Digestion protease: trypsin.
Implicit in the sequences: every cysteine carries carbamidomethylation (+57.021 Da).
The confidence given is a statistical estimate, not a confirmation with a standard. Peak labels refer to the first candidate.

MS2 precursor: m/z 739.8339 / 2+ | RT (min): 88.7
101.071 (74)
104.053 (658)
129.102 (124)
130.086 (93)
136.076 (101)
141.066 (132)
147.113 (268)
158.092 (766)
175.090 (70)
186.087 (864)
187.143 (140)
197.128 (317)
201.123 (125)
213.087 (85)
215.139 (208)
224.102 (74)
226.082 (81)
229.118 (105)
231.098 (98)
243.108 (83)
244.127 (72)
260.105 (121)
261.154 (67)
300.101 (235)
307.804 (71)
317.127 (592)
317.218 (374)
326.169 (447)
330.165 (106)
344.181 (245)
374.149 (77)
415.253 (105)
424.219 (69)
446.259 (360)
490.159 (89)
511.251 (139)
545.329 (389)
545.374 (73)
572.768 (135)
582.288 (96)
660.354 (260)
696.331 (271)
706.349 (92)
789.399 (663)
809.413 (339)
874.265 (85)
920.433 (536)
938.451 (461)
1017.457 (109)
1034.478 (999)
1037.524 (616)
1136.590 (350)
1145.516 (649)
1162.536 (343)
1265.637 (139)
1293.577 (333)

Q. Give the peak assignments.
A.
ion	m/z
y1 +K	147.113
y3 +GL	317.218
y4 +E	446.259
y5 +V	545.329
y6 +D	660.354
y7 +E	789.399
y8 +M	920.433
y9 +N	1034.478
y10 +Q	1162.536
y11 +M	1293.577
b2 +NA	186.087
b3 +M	317.127
y1-18	129.102
y1-17	130.086
y9-17	1017.457
y10-17	1145.516
y10-18^2	572.768
b3-17	300.101
a2	158.092
internal VE-28	201.123
internal VE	229.118
internal QN	243.108
internal MQ	260.105
internal MQN	374.149
internal NMED	490.159
imm. Q	101.071
imm. M	104.053

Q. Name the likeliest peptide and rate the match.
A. NAMQNMEDVEGLK
Confidence: 99%

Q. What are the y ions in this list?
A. y1, y3, y4, y5, y6, y7, y8, y9, y10 and y11.

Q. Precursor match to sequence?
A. The computed m/z is 739.8343; the error is therefore -0.6 ppm.

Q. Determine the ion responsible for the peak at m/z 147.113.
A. The peak at m/z 147.113 belongs to y1, i.e. the last residue (K), charge 1+.

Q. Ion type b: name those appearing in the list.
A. b2 and b3.